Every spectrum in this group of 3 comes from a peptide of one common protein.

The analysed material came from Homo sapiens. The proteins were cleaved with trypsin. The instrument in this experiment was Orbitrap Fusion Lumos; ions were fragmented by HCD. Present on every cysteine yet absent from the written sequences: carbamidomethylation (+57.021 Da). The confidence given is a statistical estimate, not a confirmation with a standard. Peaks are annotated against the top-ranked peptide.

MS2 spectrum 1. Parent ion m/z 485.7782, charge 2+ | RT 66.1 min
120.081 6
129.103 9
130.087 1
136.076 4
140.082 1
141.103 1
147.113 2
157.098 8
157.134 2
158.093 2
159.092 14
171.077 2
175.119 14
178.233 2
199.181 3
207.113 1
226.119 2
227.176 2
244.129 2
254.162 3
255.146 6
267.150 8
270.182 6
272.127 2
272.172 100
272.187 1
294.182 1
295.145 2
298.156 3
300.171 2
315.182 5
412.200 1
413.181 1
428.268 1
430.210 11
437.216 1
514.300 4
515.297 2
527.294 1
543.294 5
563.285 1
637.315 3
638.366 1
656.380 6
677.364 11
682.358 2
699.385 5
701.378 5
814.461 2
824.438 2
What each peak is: 129.103 = a1 | 157.098 = b1 | 158.093 = y1-NH3 | 159.092 = W immonium | 175.119 = y1 | 244.129 = int(KD) | 254.162 = y2-H2O | 255.146 = y2-NH3 | 270.182 = b2 | 272.172 = y2 | 300.171 = int(LW) | 315.182 = int(WK) | 428.268 = a3 | 430.210 = int(WKD) | 515.297 = y4 | 543.294 = int(LWKD) | 682.358 = b5-NH3 | 699.385 = b5 | 701.378 = y5 | 814.461 = y6
Putative IDs:
  (carb)-LLWKDPR | 90%

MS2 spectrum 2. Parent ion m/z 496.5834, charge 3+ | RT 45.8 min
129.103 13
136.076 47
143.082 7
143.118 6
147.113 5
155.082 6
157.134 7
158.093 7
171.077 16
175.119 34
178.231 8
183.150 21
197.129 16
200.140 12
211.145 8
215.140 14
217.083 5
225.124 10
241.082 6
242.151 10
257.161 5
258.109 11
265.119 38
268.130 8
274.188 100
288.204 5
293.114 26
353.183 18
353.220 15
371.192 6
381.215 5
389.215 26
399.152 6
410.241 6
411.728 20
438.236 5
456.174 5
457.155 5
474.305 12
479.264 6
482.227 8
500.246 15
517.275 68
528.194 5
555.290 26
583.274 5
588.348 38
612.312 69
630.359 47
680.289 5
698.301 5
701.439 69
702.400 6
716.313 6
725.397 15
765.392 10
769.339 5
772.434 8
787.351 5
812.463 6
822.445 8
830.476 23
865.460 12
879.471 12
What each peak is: 158.093 = y1-NH3 | 175.119 = y1 | 215.140 = a2 | 225.124 = b2-H2O | 257.161 = y2-NH3 | 258.109 = int(N(deam)AA) | 274.188 = y2 | 353.183 = b3-H2O | 371.192 = b3 | 389.215 = y3 | 482.227 = b4-H2O | 500.246 = y4-NH3 | 517.275 = y4 | 583.274 = b5-H2O | 630.359 = y5 | 698.301 = b6-H2O | 716.313 = b6 | 769.339 = b7-H2O | 772.434 = y7 | 787.351 = b7
Putative IDs:
  ELQETN(deam)AALQDVR | 98%

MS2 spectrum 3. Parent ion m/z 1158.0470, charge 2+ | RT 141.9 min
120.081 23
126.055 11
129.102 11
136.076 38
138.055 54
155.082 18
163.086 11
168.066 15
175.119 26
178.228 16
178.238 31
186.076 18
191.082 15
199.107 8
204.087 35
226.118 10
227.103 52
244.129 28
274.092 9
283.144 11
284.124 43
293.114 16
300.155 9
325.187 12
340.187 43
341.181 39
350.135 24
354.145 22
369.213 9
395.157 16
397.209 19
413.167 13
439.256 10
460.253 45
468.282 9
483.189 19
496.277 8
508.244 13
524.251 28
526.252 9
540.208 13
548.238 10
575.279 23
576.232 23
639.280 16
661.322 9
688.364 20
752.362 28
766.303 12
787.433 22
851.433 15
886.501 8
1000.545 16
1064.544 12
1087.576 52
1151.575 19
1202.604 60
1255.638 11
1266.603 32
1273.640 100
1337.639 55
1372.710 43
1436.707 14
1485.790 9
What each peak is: 120.081 = F immonium | 136.076 = Y immonium | 163.086 = a1 | 175.119 = y1 | 191.082 = b1 | 284.124 = int(EGP) | 340.187 = int(PEL) | 350.135 = int(YEG) | 354.145 = b2 | 397.209 = int(GPEL) | 413.167 = int(EGPE) | 439.256 = int(PELV) | 460.253 = y4-CH4SO | 483.189 = b3 | 524.251 = y4 | 540.208 = b4 | 575.279 = y5-CH4SO | 639.280 = y5 | 688.364 = y6-CH4SO | 752.362 = y6 | 766.303 = b6 | 787.433 = y7-CH4SO | 851.433 = y7 | 886.501 = y8-CH4SO | 1000.545 = y9-CH4SO | 1064.544 = y9 | 1087.576 = y10-CH4SO | 1151.575 = y10 | 1202.604 = y11-CH4SO | 1266.603 = y11 | 1273.640 = y12-CH4SO | 1337.639 = y12 | 1372.710 = y13-CH4SO | 1436.707 = y13 | 1485.790 = y14-CH4SO
Putative IDs:
  (carb)-FYEGPELVADSNVVLDTTM(ox)R | 90%

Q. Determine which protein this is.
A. Cartilage oligomeric matrix protein (COMP, P49747).

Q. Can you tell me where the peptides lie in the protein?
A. ELQETNAALQDVR (37-49), LLWKDPR (666-672), FYEGPELVADSNVVLDTTMR (699-718).

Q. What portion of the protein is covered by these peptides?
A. 40 out of 757 residues (5%).